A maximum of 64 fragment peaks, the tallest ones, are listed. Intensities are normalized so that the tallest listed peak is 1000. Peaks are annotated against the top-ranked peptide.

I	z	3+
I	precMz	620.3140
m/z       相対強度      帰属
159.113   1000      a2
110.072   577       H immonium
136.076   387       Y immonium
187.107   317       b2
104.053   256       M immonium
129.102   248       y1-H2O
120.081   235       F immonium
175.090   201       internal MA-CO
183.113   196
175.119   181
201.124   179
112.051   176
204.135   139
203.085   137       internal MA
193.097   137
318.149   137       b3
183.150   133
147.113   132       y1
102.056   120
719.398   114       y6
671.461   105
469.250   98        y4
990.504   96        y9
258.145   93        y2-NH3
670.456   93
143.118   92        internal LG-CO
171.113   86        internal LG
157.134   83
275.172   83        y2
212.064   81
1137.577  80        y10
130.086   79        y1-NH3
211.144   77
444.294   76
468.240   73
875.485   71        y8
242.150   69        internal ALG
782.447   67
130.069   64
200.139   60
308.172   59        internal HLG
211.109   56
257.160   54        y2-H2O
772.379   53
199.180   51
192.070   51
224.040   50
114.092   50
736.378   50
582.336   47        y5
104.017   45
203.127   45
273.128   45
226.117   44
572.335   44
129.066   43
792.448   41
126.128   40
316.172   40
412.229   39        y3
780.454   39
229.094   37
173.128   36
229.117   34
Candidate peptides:
#1 SVMALGYFDGVHLGHQK (high)
Molecular formula: C84H127N23O23S
Matched intensity: 62%
Backbone bonds with an ion: 11 of 16
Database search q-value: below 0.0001
Species: Bacillus subtilis
Order not shown by the fragments: S1-V2, A4-Y7, G10-V11

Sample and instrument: The biological source of the sample is Bacillus subtilis subsp. subtilis str. 168. Enzymatic digestion was performed using trypsin. Mass spectrometer: Q Exactive.